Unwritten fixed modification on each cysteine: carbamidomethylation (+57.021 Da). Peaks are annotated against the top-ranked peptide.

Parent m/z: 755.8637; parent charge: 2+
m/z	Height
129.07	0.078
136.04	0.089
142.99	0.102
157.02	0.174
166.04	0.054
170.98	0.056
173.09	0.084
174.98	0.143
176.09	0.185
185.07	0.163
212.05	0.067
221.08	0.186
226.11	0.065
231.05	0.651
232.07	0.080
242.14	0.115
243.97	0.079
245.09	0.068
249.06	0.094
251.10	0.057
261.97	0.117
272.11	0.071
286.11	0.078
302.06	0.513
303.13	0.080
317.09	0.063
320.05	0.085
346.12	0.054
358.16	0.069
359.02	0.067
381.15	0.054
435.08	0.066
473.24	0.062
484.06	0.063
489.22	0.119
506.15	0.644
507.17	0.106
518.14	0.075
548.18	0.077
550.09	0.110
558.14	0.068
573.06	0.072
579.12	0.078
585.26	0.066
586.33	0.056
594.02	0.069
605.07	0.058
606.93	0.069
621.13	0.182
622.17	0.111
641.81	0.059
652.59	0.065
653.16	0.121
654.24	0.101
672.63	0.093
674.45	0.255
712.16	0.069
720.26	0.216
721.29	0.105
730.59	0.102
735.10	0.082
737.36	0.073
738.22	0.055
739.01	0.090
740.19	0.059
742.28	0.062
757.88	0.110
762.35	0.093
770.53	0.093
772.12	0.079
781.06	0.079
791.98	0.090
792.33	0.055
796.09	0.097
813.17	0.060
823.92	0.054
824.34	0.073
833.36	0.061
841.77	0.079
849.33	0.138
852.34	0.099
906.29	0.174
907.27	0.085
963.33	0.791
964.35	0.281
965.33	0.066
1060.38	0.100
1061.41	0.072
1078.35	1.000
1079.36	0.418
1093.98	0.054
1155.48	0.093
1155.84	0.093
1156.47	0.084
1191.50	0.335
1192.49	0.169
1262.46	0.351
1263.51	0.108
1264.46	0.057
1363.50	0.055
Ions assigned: 157.02 [y1-H2O]; 174.98 [y1]; 221.08 [a2]; 231.05 [b2-H2O]; 243.97 [y2-H2O]; 249.06 [b2]; 261.97 [y2]; 302.06 [b3-H2O]; 320.05 [b3]; 358.16 [y3-NH3]; 489.22 [y4-NH3]; 506.15 [y4]; 507.17 [y4 13C]; 548.18 [b5]; 605.07 [b6]; 621.13 [y5]; 720.26 [y6]; 721.29 [y6 13C]; 849.33 [y7]; 906.29 [y8]; 907.27 [y8 13C]; 963.33 [y9]; 964.35 [y9 13C]; 1060.38 [y10-H2O]; 1078.35 [y10]; 1079.36 [y10 13C]; 1191.50 [y11]; 1192.49 [y11 13C]; 1262.46 [y12]; 1263.51 [y12 13C]; 1363.50 [y13]
What it could be:
1. FTALN(deam)GGEVDMLSR - 98%
Elemental formula: C64H103N17O23S
Calculated monoisotopic mass: 1509.7133 Da
Explained intensity: 58%
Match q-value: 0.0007
Protein match: Extracellular solute-binding protein, family 3 (Tery_1998, Q113S7)
Species: Trichodesmium erythraeum
Precursor neutral mass: 1509.713 Da
Stretches of unproven order: M11-L12

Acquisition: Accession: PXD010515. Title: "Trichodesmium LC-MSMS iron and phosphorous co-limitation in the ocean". Sampled organism(s): Trichodesmium erythraeum IMS101. Sample conditions: strain: IMS101. The enzyme used for digestion was trypsin. Spectra were acquired on Orbitrap Fusion. Fragments were measured at unit resolution, so match them within 0.5 m/z.